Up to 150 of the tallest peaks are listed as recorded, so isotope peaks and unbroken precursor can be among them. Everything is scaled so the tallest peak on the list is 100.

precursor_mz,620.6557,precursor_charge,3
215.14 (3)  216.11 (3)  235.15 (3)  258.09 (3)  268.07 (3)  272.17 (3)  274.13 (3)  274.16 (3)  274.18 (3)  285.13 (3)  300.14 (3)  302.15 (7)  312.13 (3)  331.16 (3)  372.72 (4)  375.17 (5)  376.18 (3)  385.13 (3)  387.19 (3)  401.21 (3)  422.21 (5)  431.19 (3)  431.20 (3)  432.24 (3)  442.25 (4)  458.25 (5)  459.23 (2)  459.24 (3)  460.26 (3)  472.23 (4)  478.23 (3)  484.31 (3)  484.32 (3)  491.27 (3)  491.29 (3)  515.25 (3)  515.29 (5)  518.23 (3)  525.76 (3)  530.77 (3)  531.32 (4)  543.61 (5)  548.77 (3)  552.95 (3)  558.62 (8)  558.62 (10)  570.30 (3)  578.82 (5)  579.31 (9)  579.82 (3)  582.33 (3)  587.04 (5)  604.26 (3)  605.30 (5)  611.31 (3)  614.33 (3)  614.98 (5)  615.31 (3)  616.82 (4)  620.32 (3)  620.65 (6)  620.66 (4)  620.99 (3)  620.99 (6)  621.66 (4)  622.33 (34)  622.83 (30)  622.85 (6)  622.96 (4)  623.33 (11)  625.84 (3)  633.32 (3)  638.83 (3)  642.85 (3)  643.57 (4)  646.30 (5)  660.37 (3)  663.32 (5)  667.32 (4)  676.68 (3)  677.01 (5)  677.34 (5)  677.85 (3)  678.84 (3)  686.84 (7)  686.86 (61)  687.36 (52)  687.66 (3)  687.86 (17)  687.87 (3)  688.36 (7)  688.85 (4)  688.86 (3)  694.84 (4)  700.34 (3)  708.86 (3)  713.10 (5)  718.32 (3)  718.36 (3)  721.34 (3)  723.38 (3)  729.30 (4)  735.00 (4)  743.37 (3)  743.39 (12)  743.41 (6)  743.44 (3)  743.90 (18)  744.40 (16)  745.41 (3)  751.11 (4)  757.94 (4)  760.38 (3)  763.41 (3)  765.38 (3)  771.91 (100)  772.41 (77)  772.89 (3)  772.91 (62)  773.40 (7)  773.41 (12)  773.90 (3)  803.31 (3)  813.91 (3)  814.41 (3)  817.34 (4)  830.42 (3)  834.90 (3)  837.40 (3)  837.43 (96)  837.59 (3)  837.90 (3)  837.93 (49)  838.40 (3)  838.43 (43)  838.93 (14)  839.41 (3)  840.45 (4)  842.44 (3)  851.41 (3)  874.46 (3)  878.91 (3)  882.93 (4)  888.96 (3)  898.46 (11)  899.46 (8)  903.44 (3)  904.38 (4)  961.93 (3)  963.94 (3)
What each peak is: y14++ 771.91, y15++ 837.43, y14++ 13C 772.41, y14++ 13C2 772.91, y12++ 686.86, y12++ 13C 687.36, y15++ 13C 837.93, y15++ 13C2 838.43, y11++ 622.33, y11++ 13C 622.83, y13++ 13C 743.90, y12++ 13C2 687.86, y13++ 13C2 744.40, y15++ 13C3 838.93, y14++ 13C3 773.41, y13++ 743.39, y8-NH3 898.46, y15+++ 558.62, y8-NH3 13C 899.46, internal MGL 302.15, y12++ 13C3 688.36, p+++ 13C 620.99, p-NH3+++ 614.98, b4 375.17, y10++ 578.82, y8++ 458.25, y7-H2O 840.45, p+++ 620.66, y10-NH3++ 570.30, b3-H2O 300.14, y12-H2O++ 677.85, internal GLES 387.19, p-NH3+++ 13C 615.31, b16-NH3++ 834.90, y2 272.17, y6 743.44, p+++ 13C 620.99, internal MGLE 431.20
Match: SVMGLESQIGDCIVRPR
Assignment confidence: 0.99
Modified residues: none
Molecular formula: C77H134N24O25S2
Monoisotopic mass: 1858.9393 Da
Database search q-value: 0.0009
From protein: FAD-binding PCMH-type domain-containing protein (NEF87_004856, A0ABY6I174)
Organism: Candidatus Lokiarchaeum
Neutral mass: 1858.945 Da
Order not shown by the fragments: S1-V2, Q8-I9, G10-D11, C12-R15, P16-R17

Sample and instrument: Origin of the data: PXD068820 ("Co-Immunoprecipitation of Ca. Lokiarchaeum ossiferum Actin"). Source species: Candidatus Lokiarchaeum ossiferum. Recorded for this sample: material: formaldehyde-crosslinked cell lysate; treatment: anti-Lokiactin antibody pull-down; extract: immunoprecipitation, on-bead digest. Proteins were proteolysed with trypsin. Run on timsTOF HT.